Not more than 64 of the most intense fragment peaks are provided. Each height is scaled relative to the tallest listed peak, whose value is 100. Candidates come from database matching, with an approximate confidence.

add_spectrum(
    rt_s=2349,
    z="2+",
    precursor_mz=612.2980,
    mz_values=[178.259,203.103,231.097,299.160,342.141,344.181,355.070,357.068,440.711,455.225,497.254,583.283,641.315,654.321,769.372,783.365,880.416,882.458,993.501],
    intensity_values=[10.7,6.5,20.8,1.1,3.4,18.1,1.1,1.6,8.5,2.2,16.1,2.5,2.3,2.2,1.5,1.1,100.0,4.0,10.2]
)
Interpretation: TEIPEAQIHEG
Chance of being right: 0.99
Next best: n/a
Chemical formula: C52H82N14O20
Mass error: -1.3 ppm
Share of listed intensity explained: 93%
Bond coverage: 7 of 10
Species: Homo sapiens
Explained peaks: 203.103 -> a2 | 231.097 -> b2 | 342.141 -> y3 | 344.181 -> b3 | 440.711 -> y8^2 | 455.225 -> y4 | 497.254 -> y9^2 | 583.283 -> y5 | 641.315 -> b6 | 654.321 -> y6 | 769.372 -> b7 | 783.365 -> y7 | 880.416 -> y8 | 882.458 -> b8 | 993.501 -> y9

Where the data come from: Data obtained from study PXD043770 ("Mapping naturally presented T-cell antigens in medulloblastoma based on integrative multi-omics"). Species: Homo sapiens. Sample conditions: material: brain tumor tissue; clinical group: medulloblastoma; extract: HLA class I immunoprecipitation (W6/32). Proteolytic digestion was not part of the sample preparation. The instrument in this experiment was Orbitrap Fusion Lumos; ions were fragmented by CID.